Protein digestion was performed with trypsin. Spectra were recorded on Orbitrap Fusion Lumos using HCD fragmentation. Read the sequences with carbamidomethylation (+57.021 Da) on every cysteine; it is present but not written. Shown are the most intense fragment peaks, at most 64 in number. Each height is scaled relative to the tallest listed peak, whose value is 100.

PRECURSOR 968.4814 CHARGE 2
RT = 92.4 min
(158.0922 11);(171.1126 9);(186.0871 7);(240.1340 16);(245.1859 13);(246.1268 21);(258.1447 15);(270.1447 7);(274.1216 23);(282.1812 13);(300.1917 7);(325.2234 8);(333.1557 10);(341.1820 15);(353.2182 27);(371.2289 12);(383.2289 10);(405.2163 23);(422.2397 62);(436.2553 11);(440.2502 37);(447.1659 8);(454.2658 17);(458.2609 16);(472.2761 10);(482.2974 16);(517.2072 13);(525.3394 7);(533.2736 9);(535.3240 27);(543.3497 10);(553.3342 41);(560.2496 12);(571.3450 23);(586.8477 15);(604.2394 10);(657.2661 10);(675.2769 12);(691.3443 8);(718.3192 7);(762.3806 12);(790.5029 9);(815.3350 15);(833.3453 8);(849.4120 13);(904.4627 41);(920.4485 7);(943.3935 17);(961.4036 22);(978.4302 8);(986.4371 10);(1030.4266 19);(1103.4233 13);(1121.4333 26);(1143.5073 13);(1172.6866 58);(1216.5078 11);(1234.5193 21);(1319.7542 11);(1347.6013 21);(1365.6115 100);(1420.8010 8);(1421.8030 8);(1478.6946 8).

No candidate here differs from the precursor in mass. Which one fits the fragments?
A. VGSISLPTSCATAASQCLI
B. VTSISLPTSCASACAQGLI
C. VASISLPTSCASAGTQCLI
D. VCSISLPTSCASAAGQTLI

Answer: C (VASISLPTSCASAGTQCLI).

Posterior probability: 99%
Fragment matches: 245.19 y2 +LI; 405.22 y3 +C; 533.27 y4 +Q; 691.34 y6 +GT; 762.38 y7 +A; 849.41 y8 +S; 920.45 y9 +A; 1365.61 y13; 1478.69 y14 +L; 171.11 b2 +VA; 258.14 b3 +S; 371.23 b4 +I; 458.26 b5 +S; 571.35 b6 +L; 1347.60 y13-H2O; 240.13 b3-H2O; 353.22 b4-H2O; 440.25 b5-H2O; 553.33 b6-H2O; 543.35 a6; 447.17 int(GTQC); 517.21 int(PTSCA); 604.24 int(PTSCAS)